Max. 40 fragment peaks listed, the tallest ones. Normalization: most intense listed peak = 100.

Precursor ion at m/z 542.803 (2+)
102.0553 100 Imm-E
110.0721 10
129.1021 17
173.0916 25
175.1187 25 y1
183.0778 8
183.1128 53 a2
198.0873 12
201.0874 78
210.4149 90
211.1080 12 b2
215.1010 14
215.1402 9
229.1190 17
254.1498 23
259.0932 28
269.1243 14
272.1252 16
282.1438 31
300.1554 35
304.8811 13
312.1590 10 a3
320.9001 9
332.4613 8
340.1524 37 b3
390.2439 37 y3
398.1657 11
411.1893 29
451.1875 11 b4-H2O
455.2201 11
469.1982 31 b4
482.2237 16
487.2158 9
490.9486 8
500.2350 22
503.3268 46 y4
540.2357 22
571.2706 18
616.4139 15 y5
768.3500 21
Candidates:
- (pyro)-QVEELLSKR | 99%
Chemical formula: C47H81N13O16
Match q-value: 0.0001
From protein: Uncharacterized protein YjcH (yjcH, O31630)
Protein positions: 58-66
Residues whose order the peaks leave open: Q1-V2, S7-K8

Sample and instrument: Origin (species): Bacillus subtilis subsp. subtilis str. 168. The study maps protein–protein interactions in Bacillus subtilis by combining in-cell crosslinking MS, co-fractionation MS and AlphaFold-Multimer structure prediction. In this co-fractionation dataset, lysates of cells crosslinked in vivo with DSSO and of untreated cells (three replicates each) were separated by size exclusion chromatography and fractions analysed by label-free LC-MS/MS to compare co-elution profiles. Recorded for this sample: strain: 168. Protease for the digest: trypsin. Instrument used: Q Exactive.